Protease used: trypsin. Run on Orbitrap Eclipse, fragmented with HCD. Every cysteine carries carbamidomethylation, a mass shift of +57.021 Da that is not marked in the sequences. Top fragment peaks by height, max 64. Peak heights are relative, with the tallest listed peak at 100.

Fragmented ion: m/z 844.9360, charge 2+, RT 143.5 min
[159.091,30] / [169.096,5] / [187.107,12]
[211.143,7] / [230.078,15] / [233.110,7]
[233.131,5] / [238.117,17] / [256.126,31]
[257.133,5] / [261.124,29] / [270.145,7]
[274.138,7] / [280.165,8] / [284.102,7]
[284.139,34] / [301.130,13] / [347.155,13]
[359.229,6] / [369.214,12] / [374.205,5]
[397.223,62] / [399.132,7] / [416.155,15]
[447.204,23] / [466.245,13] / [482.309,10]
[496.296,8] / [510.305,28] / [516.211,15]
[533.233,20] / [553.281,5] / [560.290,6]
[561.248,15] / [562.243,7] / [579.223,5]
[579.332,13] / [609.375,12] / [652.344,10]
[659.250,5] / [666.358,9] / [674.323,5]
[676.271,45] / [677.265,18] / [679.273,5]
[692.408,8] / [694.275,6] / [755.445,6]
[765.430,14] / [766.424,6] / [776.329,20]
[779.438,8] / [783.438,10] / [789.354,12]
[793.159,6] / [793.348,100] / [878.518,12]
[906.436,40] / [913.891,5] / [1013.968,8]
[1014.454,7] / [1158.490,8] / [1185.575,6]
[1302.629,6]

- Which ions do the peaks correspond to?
  159.091 -> immonium W | 169.096 -> b2-H2O | 187.107 -> b2 | 233.110 -> y2 | 256.126 -> b3-H2O | 274.138 -> b3 | 347.155 -> y3 | 369.214 -> b4-H2O | 374.205 -> internal LPY | 397.223 -> internal LPW | 416.155 -> internal WND | 447.204 -> internal PYW | 510.305 -> internal LPWL | 516.211 -> y4-NH3 | 533.233 -> y4 | 652.344 -> b6-H2O | 676.271 -> internal PYWND | 679.273 -> y5-NH3 | 755.445 -> a7 | 765.430 -> b7-H2O | 776.329 -> y6-NH3 | 783.438 -> b7 | 793.348 -> y6 | 878.518 -> b8-H2O | 906.436 -> y7

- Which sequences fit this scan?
  VSSLPWLLPYWNDV
Conf.: 99%